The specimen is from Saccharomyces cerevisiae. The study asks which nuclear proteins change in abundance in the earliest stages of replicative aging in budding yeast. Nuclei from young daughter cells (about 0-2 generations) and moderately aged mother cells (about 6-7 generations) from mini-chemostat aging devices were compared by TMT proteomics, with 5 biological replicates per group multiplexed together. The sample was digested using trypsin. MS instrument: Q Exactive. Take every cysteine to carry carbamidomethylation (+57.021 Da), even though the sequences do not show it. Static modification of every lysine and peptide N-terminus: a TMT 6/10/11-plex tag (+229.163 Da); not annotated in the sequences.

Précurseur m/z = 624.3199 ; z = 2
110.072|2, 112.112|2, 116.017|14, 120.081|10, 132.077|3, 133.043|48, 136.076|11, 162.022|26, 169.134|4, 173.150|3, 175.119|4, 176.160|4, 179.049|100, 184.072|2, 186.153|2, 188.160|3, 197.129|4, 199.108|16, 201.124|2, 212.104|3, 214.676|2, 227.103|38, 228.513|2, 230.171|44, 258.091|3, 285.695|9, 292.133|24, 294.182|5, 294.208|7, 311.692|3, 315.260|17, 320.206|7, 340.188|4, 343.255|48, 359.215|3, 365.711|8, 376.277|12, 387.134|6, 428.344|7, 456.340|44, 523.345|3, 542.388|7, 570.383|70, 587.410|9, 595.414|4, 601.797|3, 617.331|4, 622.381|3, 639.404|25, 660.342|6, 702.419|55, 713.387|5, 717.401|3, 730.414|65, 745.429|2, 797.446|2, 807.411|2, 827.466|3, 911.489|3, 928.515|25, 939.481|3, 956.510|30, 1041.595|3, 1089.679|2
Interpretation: LINCPELC (99%)
Modifications: only the fixed ones
Molecular formula: C50[13C]4H91N12[15N]O16S2
Mass error: -0.0 ppm
Share of listed intensity explained: 74%
Backbone bonds with an ion: 7 of 7
Protein: Polyamine N-acetyltransferase 1 (PAA1, Q12447)
Residues: 48-55
Organism: Saccharomyces cerevisiae
Peptide ends: one end was not made by the enzyme
Interpreted peaks: [(179.05, "y1+"), (292.13, "y2+"), (343.26, "b1+"), (456.34, "b2+"), (570.38, "b3+"), (730.41, "b4+"), (827.47, "b5+"), (956.51, "b6+"), (713.39, "b4-NH3+"), (939.48, "b6-NH3+"), (315.26, "a1+"), (428.34, "a2+"), (542.39, "a3+"), (702.42, "a4+"), (928.52, "a6+"), (199.11, "int. PE-CO"), (227.10, "int. PE"), (258.09, "int. CP"), (340.19, "int. PEL"), (387.13, "int. CPE"), (133.04, "Imm-C(cam)"), (230.17, "tag ion")]